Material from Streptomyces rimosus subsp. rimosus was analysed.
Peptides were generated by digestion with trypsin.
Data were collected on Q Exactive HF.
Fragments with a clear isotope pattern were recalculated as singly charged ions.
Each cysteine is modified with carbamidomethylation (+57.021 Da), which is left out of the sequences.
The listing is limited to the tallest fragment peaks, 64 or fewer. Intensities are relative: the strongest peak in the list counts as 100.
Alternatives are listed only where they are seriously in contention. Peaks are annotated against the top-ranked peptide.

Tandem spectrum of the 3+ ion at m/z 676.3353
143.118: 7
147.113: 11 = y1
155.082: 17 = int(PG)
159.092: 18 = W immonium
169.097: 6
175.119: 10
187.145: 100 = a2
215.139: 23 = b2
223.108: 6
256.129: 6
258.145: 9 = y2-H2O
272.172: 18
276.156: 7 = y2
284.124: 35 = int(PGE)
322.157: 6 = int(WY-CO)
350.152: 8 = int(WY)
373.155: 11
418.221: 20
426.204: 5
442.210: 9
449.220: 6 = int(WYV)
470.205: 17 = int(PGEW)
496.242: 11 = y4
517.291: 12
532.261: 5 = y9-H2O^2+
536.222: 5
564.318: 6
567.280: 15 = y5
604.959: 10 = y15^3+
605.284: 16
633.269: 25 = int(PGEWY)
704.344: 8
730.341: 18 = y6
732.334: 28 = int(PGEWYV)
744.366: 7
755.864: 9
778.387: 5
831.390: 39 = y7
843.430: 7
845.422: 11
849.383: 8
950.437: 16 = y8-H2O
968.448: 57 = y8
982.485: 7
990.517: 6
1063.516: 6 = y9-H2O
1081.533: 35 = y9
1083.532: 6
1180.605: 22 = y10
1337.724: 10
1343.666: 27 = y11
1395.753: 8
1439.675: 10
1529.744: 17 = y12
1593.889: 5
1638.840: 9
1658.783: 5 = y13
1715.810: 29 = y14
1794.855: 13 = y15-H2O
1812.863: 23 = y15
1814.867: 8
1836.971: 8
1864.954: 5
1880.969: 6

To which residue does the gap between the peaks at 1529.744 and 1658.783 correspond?
The residue matching the gap of 129.039 is glutamate (E), residue mass 129.043.

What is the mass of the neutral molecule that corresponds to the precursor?
2025.984 Da [(m/z − 1.00728) × 3].

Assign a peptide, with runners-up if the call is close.
TLPGEWYVIHTYAGYEK (near certain)